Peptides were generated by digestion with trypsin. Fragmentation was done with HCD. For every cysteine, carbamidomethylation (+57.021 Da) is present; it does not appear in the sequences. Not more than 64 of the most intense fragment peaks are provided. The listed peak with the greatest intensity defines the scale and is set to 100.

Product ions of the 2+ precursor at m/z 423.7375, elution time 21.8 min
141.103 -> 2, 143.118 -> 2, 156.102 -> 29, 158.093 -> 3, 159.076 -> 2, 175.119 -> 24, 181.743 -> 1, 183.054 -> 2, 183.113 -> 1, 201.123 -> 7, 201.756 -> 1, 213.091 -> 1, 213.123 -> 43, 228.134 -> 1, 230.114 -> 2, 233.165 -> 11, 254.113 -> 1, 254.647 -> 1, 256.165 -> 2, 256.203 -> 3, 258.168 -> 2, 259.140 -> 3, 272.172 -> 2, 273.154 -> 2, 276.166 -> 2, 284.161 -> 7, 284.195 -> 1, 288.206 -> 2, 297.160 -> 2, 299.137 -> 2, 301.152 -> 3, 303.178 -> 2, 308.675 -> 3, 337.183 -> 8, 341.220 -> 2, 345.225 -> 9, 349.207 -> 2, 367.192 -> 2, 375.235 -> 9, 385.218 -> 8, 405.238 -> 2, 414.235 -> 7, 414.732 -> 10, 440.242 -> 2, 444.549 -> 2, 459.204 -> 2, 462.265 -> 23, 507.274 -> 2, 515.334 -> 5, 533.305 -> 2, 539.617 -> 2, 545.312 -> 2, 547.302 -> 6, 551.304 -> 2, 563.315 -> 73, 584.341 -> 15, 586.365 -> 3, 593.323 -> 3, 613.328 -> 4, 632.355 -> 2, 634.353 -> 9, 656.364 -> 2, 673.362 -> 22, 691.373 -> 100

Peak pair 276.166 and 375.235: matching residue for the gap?
Delta = 99.069; match: valine (V) (residue mass 99.068).

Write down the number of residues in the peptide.
A total of 8 residues.

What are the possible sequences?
{"(ac)-LGATSVTR": 0.99}

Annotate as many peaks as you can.
b1+ at 156.102, y1-NH3+ at 158.093, y1+ at 175.119, internal VT-H2O at 183.113, internal VT at 201.123, b2+ at 213.123, internal GAT at 230.114, a3+ at 256.165, y2-NH3+ at 259.140, y5-H2O++ at 273.154, y2+ at 276.166, b3+ at 284.161, y6-H2O++ at 308.675, y7-H2O++ at 337.183, y3+ at 375.235, p-H2O++ at 414.732, y4+ at 462.265, y5+ at 563.315, y6+ at 634.353, y7-H2O+ at 673.362, y7+ at 691.373

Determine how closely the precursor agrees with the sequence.
m/z (calc) = 423.7376; error = -0.3 ppm.

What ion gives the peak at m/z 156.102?
It is b1+ at m/z 156.102: the first residue (L), charge 1+.

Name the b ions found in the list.
b1, b2 and b3.

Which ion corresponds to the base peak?
The signal at m/z 691.373 corresponds to y7+, namely the last 7 residues (GATSVTR), charge 1+.